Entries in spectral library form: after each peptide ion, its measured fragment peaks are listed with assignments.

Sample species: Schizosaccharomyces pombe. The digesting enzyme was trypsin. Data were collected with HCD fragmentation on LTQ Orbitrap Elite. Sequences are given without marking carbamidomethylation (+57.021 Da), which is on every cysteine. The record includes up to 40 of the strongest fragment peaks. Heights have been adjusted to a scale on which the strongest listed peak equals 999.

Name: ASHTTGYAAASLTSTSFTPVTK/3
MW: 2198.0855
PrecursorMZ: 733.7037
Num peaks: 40
136.075 151 immonium Y
248.160 190 y2
296.135 105 b3
395.177 175 b8++
430.698 439 b9++
444.281 775 y4
466.213 264 b10++
500.727 733 b11-H2O++
509.730 346 b11++
516.769 122
545.331 211 y5
557.272 283 b12-H2O++
566.271 117 b12++
607.793 198 b13-H2O++
616.800 352 b13++
651.311 168 b14-H2O++
692.399 374 y6
716.022 112
718.317 210 b7
721.691 123
722.028 257
727.701 202 prec-H2O+++
728.035 509 prec-H2O+++ isotope
779.430 620 y7
789.352 302 b8
860.391 377 b9
880.478 613 y8
931.426 389 b10
949.482 121
967.507 898 y9
1000.448 504 b11-H2O
1018.456 369 b11
1032.546 185
1033.519 116
1050.542 171 y10-H2O
1068.554 999 y10
1113.513 140
1232.591 101 b13
1268.643 135
1269.657 136
Probability: 0.99

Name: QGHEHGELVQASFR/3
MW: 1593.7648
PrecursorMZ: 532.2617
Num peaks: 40
295.655 130 y5-H2O++
304.660 55 y5++
354.195 57 y6++
379.152 131 b7-H2O++
379.647 251 b7-NH3++
388.158 258 b7++
409.218 196 y3
421.698 75
422.190 96
430.704 106
435.698 207 b8-H2O++
436.189 375 b8-NH3++
444.700 345 b8++
471.725 104
480.256 482 y4
485.227 64 b9-H2O++
485.720 84 b9-NH3++
488.241 86
494.240 109 b9++
497.233 101
520.586 131
520.912 119
526.258 675 prec-H2O+++
526.591 813 prec-NH3+++
549.752 60 b10-NH3++
558.763 57
591.284 152 y5-NH3
608.314 999 y5
705.852 72
707.383 330 y6
733.853 65 y13++
758.283 161 b7-NH3
775.301 100 b7
797.323 80
820.460 95 y7
871.367 290 b8-NH3
888.388 126 b8
970.438 113 b9-NH3
987.448 66 b9
1006.522 62 y9
Probability: 0.99

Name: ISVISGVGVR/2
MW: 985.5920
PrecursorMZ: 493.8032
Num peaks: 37
159.113 35 int. SV-CO
173.128 164 a2
175.118 21 y1
183.113 55 b2-H2O
185.165 119 int. VI-CO
187.107 46 int. SV
201.123 281 b2
213.160 75 int. VI
237.160 21
255.170 12
272.197 10 a3
282.181 451 b3-H2O
300.191 205 b3
331.208 62 y3
344.211 39 y7++
351.203 13
369.213 39
384.740 22 y8-H2O++
385.280 73 a4
387.222 13 int. SVIS
393.745 50 y8++
413.277 44 b4
426.233 10
430.276 31 y4
437.260 14 y9++
482.299 18 b5-H2O
484.798 24 prec-H2O++
487.298 267 y5
500.308 14 b5
556.321 13 y6-H2O
574.330 999 y6
669.406 15 y7-H2O
687.414 817 y7
786.483 473 y8
855.504 42 y9-H2O
873.515 563 y9
883.502 30
Probability: 0.99

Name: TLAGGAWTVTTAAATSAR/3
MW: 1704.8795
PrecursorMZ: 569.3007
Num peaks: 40
130.065 61
159.092 53 immonium W
187.144 999 a2
215.139 583 b2
286.176 88 b3
333.188 73 y3
416.221 53 y4-H2O
420.225 80
434.235 176 y4
443.205 52
470.748 52
471.251 65 b6
505.274 327 y5
512.266 108
521.269 68
526.239 50
556.789 80
576.310 502 y6
625.309 84
629.338 73 y7-H2O
643.319 49
647.348 349 y7
657.339 49 b7
728.371 57
728.873 61
730.385 59 y8-H2O
737.380 67 y16-H2O++
740.373 125 b8-H2O
748.395 260 y8
758.385 83 b8
810.398 128
813.420 84
831.428 62 y9-H2O
839.436 48 b9-H2O
849.442 376 y9
857.451 47 b9
923.483 162
930.501 50 y10-H2O
948.514 72 y10
1049.558 51 y11
Probability: 0.99